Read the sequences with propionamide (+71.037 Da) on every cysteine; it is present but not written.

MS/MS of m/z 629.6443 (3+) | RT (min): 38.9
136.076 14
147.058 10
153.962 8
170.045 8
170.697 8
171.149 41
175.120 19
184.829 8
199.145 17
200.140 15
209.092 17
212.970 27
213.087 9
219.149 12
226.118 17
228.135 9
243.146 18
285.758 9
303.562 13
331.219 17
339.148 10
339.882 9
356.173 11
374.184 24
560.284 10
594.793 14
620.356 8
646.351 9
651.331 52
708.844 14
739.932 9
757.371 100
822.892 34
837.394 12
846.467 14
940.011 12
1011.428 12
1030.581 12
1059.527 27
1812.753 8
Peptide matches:
  NKMPDLPGAAGEPYDRR	very likely
Modified residues: none
Formula: C80H127N25O26S
Theoretical neutral mass: 1885.9105 Da
Error: +0.3 ppm
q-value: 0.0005
Neutral mass: 1885.911 Da
Assigned peaks:
136.076 14 immonium Y
147.058 10 ?
153.962 8 ?
170.045 8 ?
170.697 8 ?
171.149 41 ?
175.120 19 y1
184.829 8 ?
199.145 17 ?
200.140 15 ?
209.092 17 ?
212.970 27 ?
213.087 9 internal-PD
219.149 12 ?
226.118 17 b2-NH3
228.135 9 ?
243.146 18 b2
285.758 9 ?
303.562 13 ?
331.219 17 y2
339.148 10 ?
339.882 9 ?
356.173 11 b3-H2O
374.184 24 b3
560.284 10 ?
594.793 14 y11^2+
620.356 8 ?
646.351 9 ?
651.331 52 y12^2+
708.844 14 y13^2+
739.932 9 ?
757.371 100 y14^2+
822.892 34 y15^2+
837.394 12 ?
846.467 14 ?
940.011 12 ?
1011.428 12 ?
1030.581 12 ?
1059.527 27 ?
1812.753 8 ?

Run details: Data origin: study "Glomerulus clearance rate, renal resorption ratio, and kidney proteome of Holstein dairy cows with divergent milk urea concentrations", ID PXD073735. The biological material was derived from Bos taurus. The sample: strain: German Holstein; material: kidney cortex and medulla; medium: total mixed ration, 15% crude protein. The protease used was trypsin. MS instrument: Q Exactive HF.